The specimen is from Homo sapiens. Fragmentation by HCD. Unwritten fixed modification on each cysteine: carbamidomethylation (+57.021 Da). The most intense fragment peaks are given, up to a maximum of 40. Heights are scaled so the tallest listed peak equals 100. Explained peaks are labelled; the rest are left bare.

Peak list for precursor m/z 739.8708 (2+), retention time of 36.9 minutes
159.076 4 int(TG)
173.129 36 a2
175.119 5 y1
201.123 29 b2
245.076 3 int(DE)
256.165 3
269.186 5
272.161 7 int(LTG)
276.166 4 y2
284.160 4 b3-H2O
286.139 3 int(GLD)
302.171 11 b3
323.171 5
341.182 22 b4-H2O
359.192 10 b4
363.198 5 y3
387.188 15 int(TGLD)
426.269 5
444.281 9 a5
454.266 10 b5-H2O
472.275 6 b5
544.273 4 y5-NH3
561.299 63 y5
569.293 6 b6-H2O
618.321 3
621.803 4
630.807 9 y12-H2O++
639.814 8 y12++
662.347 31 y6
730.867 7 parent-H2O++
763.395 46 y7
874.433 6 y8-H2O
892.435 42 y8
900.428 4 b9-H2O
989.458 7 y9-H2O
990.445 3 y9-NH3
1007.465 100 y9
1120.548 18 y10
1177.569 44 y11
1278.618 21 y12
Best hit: SLTGLDETTPTSTR - very high, 99%
Calculated monoisotopic mass: 1477.7260 Da; Error: +0.7 ppm; Share of listed intensity explained: 96%; Bond coverage: 11 of 13; Order not shown by the fragments: S1-L2, P10-T11